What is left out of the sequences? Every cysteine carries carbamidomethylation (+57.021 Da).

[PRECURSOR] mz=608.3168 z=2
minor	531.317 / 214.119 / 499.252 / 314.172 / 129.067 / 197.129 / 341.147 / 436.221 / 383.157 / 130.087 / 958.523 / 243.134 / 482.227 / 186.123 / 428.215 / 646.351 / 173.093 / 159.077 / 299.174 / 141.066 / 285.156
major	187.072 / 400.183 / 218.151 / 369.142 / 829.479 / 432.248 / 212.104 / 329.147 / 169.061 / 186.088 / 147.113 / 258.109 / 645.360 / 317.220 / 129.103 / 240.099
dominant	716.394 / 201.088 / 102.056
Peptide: EGAELANVDVAK [99%]
Molecular formula: C51H86N14O20
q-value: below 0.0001
Precursor neutral mass: 1214.619 Da
Stretches of unproven order: E1-G2
Marked peaks:
a(1): 102.056
internal GA: 129.067
y(1)-H2O: 129.103
y(1)-NH3: 130.087
y(1): 147.113
a(2): 159.077
b(2)-H2O: 169.061
internal AE-CO: 173.093
internal AN: 186.088
internal NV-CO: 186.123
b(2): 187.072
internal AE: 201.088
internal NV: 214.119
y(2): 218.151
b(3)-H2O: 240.099
internal EL: 243.134
b(3): 258.109
internal ANV: 285.156
internal LAN: 299.174
internal AEL: 314.172
y(3): 317.220
internal NVD: 329.147
b(4)-H2O: 369.142
internal ANVD: 400.183
internal ELAN: 428.215
y(4): 432.248
b(5)-H2O: 482.227
y(5): 531.317
y(6): 645.360
y(7): 716.394
y(8): 829.479
y(9): 958.523

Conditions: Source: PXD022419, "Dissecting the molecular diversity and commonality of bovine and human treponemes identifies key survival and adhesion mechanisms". Sample conditions: material: cell pellet. The protein sample was treated with trypsin for digestion. Run on Q Exactive.